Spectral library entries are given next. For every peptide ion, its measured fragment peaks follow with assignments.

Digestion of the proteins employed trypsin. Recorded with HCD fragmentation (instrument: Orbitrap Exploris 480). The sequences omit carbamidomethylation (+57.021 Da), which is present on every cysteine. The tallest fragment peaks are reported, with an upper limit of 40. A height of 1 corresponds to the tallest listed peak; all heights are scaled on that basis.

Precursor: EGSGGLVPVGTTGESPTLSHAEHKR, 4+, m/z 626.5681
moz = 854.424 | RelativeIntensity = 1.00 | label = y16++
moz = 724.864 | RelativeIntensity = 0.88 | label = y13++
moz = 827.417 | RelativeIntensity = 0.87
moz = 169.133 | RelativeIntensity = 0.68 | label = int(VP-CO)
moz = 370.135 | RelativeIntensity = 0.65 | label = b5-H2O
moz = 483.218 | RelativeIntensity = 0.60 | label = b6-H2O
moz = 775.388 | RelativeIntensity = 0.58 | label = y14++
moz = 600.298 | RelativeIntensity = 0.50 | label = b7
moz = 588.317 | RelativeIntensity = 0.49 | label = y10++
moz = 582.287 | RelativeIntensity = 0.46 | label = b7-H2O
moz = 197.128 | RelativeIntensity = 0.43 | label = int(VP)
moz = 171.113 | RelativeIntensity = 0.43 | label = int(GL)
moz = 143.118 | RelativeIntensity = 0.40 | label = int(GL-CO)
moz = 631.833 | RelativeIntensity = 0.39 | label = y11++
moz = 199.180 | RelativeIntensity = 0.35
moz = 1081.490 | RelativeIntensity = 0.34
moz = 826.424 | RelativeIntensity = 0.33 | label = y15++ isotope
moz = 455.224 | RelativeIntensity = 0.33
moz = 939.413 | RelativeIntensity = 0.32
moz = 175.120 | RelativeIntensity = 0.30 | label = y1
moz = 242.151 | RelativeIntensity = 0.29
moz = 501.229 | RelativeIntensity = 0.28 | label = b6
moz = 541.248 | RelativeIntensity = 0.28
moz = 845.418 | RelativeIntensity = 0.28 | label = y16-H2O++
moz = 1010.456 | RelativeIntensity = 0.27
moz = 952.487 | RelativeIntensity = 0.26 | label = y18++
moz = 943.483 | RelativeIntensity = 0.25 | label = y18-H2O++
moz = 864.441 | RelativeIntensity = 0.23 | label = y7
moz = 629.324 | RelativeIntensity = 0.22
moz = 254.150 | RelativeIntensity = 0.20 | label = int(PVG)
moz = 1175.627 | RelativeIntensity = 0.20 | label = y10
moz = 696.354 | RelativeIntensity = 0.20 | label = y12++
moz = 903.955 | RelativeIntensity = 0.20 | label = y17++
moz = 825.915 | RelativeIntensity = 0.19 | label = y15++
moz = 635.326 | RelativeIntensity = 0.17 | label = y18+++
moz = 572.304 | RelativeIntensity = 0.17 | label = a7
moz = 147.113 | RelativeIntensity = 0.17
moz = 640.349 | RelativeIntensity = 0.15 | label = y5
moz = 187.071 | RelativeIntensity = 0.15 | label = b2
moz = 159.077 | RelativeIntensity = 0.14 | label = a2
Confidence: 0.99

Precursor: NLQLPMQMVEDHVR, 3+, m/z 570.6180
moz = 200.139 | RelativeIntensity = 1.00 | label = a2
moz = 557.340 | RelativeIntensity = 0.91
moz = 120.081 | RelativeIntensity = 0.66
moz = 621.291 | RelativeIntensity = 0.51 | label = y10++
moz = 175.119 | RelativeIntensity = 0.33 | label = y1
moz = 159.092 | RelativeIntensity = 0.33
moz = 233.165 | RelativeIntensity = 0.33
moz = 242.149 | RelativeIntensity = 0.31 | label = int(LQ)
moz = 101.071 | RelativeIntensity = 0.31 | label = immonium Q
moz = 655.316 | RelativeIntensity = 0.29 | label = y5
moz = 1241.574 | RelativeIntensity = 0.29 | label = y10
moz = 754.385 | RelativeIntensity = 0.28 | label = y6
moz = 609.812 | RelativeIntensity = 0.27
moz = 214.154 | RelativeIntensity = 0.27 | label = int(LQ-CO)
moz = 885.426 | RelativeIntensity = 0.25 | label = y7
moz = 228.134 | RelativeIntensity = 0.24 | label = b2
moz = 356.193 | RelativeIntensity = 0.23 | label = b3
moz = 1013.483 | RelativeIntensity = 0.23 | label = y8
moz = 171.149 | RelativeIntensity = 0.23
moz = 411.248 | RelativeIntensity = 0.20 | label = y3
moz = 670.433 | RelativeIntensity = 0.20
moz = 136.076 | RelativeIntensity = 0.18
moz = 169.097 | RelativeIntensity = 0.18
moz = 104.053 | RelativeIntensity = 0.18 | label = immonium M
moz = 279.174 | RelativeIntensity = 0.16
moz = 357.155 | RelativeIntensity = 0.16
moz = 183.113 | RelativeIntensity = 0.16
moz = 199.145 | RelativeIntensity = 0.16
moz = 775.393 | RelativeIntensity = 0.15
moz = 757.384 | RelativeIntensity = 0.15
moz = 261.159 | RelativeIntensity = 0.14
moz = 141.102 | RelativeIntensity = 0.14
moz = 940.477 | RelativeIntensity = 0.14
moz = 129.102 | RelativeIntensity = 0.14
moz = 669.319 | RelativeIntensity = 0.14 | label = y11-NH3++
moz = 485.753 | RelativeIntensity = 0.13
moz = 677.835 | RelativeIntensity = 0.13 | label = y11++
moz = 153.102 | RelativeIntensity = 0.13
moz = 873.435 | RelativeIntensity = 0.12
moz = 862.436 | RelativeIntensity = 0.12
Confidence: 0.99

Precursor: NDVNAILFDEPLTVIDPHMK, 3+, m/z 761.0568
moz = 512.264 | RelativeIntensity = 1.00 | label = y4
moz = 230.077 | RelativeIntensity = 0.82 | label = b2
moz = 1150.627 | RelativeIntensity = 0.69 | label = y10
moz = 940.490 | RelativeIntensity = 0.49 | label = y8
moz = 329.145 | RelativeIntensity = 0.48 | label = b3
moz = 740.378 | RelativeIntensity = 0.42 | label = y6
moz = 627.298 | RelativeIntensity = 0.37
moz = 514.221 | RelativeIntensity = 0.34 | label = b5
moz = 839.443 | RelativeIntensity = 0.28 | label = y7
moz = 299.171 | RelativeIntensity = 0.27 | label = int(NAI)
moz = 1394.697 | RelativeIntensity = 0.19 | label = y12
moz = 202.082 | RelativeIntensity = 0.19 | label = a2
moz = 120.081 | RelativeIntensity = 0.19 | label = immonium F
moz = 1541.766 | RelativeIntensity = 0.18
moz = 575.817 | RelativeIntensity = 0.15 | label = y10++
moz = 497.199 | RelativeIntensity = 0.14 | label = b5-NH3
moz = 1053.576 | RelativeIntensity = 0.14 | label = y9
moz = 186.087 | RelativeIntensity = 0.13 | label = int(NA)
moz = 1031.553 | RelativeIntensity = 0.13
moz = 183.149 | RelativeIntensity = 0.13 | label = int(PL-CO)
moz = 610.283 | RelativeIntensity = 0.12 | label = b6-NH3
moz = 1102.589 | RelativeIntensity = 0.11
moz = 376.186 | RelativeIntensity = 0.11 | label = int(LFD)
moz = 263.102 | RelativeIntensity = 0.11 | label = int(FD)
moz = 443.187 | RelativeIntensity = 0.11 | label = b4
moz = 505.229 | RelativeIntensity = 0.11 | label = int(LFDE)
moz = 285.157 | RelativeIntensity = 0.11 | label = int(VNA)
moz = 245.076 | RelativeIntensity = 0.11 | label = int(DE)
moz = 235.118 | RelativeIntensity = 0.11 | label = int(PH)
moz = 211.144 | RelativeIntensity = 0.10 | label = int(PL)
moz = 306.144 | RelativeIntensity = 0.10
moz = 1279.670 | RelativeIntensity = 0.10 | label = y11
moz = 1654.860 | RelativeIntensity = 0.09 | label = b15
moz = 1655.834 | RelativeIntensity = 0.09
moz = 184.071 | RelativeIntensity = 0.09
moz = 412.257 | RelativeIntensity = 0.09 | label = int(NAIL)
moz = 723.362 | RelativeIntensity = 0.09 | label = b7-NH3
moz = 173.128 | RelativeIntensity = 0.08
moz = 576.326 | RelativeIntensity = 0.08
moz = 392.143 | RelativeIntensity = 0.08 | label = int(FDE)
Confidence: 0.99